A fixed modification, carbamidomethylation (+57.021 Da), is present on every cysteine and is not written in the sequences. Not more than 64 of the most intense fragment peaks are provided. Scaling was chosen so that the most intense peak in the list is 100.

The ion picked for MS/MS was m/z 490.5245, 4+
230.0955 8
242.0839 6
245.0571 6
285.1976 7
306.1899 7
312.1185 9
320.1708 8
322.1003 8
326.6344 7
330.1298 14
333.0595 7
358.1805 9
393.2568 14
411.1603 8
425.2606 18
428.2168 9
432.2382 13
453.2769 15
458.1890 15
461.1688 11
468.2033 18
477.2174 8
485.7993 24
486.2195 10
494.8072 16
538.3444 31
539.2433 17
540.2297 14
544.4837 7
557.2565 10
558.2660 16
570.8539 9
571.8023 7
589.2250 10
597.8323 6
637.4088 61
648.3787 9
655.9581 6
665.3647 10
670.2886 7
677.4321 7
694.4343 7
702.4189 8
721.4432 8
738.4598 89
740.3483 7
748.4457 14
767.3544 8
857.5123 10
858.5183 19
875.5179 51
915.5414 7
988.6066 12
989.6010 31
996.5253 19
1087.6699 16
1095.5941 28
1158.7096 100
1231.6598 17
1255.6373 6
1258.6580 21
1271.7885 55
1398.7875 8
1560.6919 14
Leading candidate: QVEEAMLAVLHTVLLHR
ID confidence: near certain
Alternatives: -
Modifications: none | Chemical formula: C87H147N25O24S | Precursor mass error: -4.2 ppm | Matched intensity: 58% | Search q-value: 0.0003 | Taxon: Mus musculus | Measured neutral mass: 1958.069 Da | Order taken from the database: Q1-E4, L15-R17
Annotation:
m/z 425.2606: y3 +LHR
m/z 538.3444: y4 +L
m/z 637.4088: y5 +V
m/z 738.4598: y6 +T
m/z 875.5179: y7 +H
m/z 988.6066: y8 +L
m/z 494.8072: y8++
m/z 1087.6699: y9 +V
m/z 1158.7096: y10 +A
m/z 1271.7885: y11 +L
m/z 486.2195: b4
m/z 557.2565: b5 +A
m/z 721.4432: y6-NH3
m/z 857.5123: y7-H2O
m/z 485.7993: y8-H2O++
m/z 570.8539: y10-H2O++
m/z 468.2033: b4-H2O
m/z 539.2433: b5-H2O
m/z 540.2297: b5-NH3
m/z 670.2886: b6-H2O
m/z 312.1185: int. EEA-H2O
m/z 330.1298: int. EEA
m/z 461.1688: int. EEAM

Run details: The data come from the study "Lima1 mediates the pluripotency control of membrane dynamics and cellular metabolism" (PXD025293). The origin of the sample is Mus musculus. Experimental condition: treatment: proximity-dependent biotinylation of Lima1 interactors; extract: anti-biotin antibody enrichment of biotinylated peptides. Digestion was done with trypsin. MS used: timsTOF Pro. The software merged each recognised isotope cluster into one peak at charge 1.